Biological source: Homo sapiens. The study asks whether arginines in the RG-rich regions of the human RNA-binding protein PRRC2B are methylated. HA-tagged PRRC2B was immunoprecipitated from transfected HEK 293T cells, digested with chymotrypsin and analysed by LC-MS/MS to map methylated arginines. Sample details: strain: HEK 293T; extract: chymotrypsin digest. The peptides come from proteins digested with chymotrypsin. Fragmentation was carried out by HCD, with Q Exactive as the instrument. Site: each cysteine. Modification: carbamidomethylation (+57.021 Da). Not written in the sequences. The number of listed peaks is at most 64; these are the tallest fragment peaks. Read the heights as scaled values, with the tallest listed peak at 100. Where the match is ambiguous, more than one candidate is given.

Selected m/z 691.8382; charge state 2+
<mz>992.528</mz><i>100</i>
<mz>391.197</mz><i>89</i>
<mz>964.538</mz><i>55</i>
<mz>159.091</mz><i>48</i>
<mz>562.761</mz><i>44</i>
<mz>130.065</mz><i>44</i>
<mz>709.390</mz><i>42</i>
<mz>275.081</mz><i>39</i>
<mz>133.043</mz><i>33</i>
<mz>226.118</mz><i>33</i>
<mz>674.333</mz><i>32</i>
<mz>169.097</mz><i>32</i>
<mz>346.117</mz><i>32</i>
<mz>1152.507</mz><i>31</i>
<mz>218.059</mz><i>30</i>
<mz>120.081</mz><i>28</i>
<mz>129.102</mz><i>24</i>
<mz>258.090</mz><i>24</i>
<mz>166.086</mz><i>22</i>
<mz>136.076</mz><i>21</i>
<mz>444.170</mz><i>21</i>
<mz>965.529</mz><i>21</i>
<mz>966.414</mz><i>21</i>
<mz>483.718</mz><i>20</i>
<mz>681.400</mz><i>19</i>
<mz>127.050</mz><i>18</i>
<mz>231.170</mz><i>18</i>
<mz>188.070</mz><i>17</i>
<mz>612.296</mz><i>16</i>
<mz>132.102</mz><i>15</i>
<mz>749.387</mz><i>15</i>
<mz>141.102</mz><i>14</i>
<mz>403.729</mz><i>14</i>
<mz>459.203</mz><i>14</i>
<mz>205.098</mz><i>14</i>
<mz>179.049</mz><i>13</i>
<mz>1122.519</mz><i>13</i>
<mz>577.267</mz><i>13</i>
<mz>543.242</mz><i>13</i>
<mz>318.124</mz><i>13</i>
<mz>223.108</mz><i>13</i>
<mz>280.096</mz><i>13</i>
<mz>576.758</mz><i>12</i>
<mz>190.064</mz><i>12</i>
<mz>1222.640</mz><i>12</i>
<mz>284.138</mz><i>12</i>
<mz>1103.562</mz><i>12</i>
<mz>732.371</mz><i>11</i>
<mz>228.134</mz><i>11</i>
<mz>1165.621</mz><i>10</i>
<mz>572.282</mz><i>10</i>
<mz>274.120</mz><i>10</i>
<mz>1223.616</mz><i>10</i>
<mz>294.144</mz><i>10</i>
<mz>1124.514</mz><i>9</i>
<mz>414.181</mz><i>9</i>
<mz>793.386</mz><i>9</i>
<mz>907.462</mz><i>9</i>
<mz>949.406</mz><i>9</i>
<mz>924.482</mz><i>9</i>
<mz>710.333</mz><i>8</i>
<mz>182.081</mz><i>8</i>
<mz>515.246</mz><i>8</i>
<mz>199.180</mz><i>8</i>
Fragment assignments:
ion	m/z
y(1)	132.10
y(2)	231.17
y(5)	674.33
y(7)	924.48
y(10)	1165.62
y(11)	1222.64
b(2)	218.06
b(3)	275.08
b(4)	346.12
b(5)	459.20
b(6)	572.28
b(9) 2+	483.72
b(10)	1152.51
b(10) 2+	576.76
a(1)	133.04
a(2)	190.06
a(4)	318.12
a(10)	1124.51
int PCW	444.17
int PCWV	543.24
imm W	159.09
Ranking:
1) CGGALIHPCWVL (confident, 99%)
Elemental formula: C62H95N17O15S2 | Share of listed intensity explained: 32% | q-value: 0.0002 | Protein match: Factor VII-activating protease (HABP2, Q14520) | Position in protein: 347-358 | Species: Homo sapiens | Residues whose order the peaks leave open: P8-C9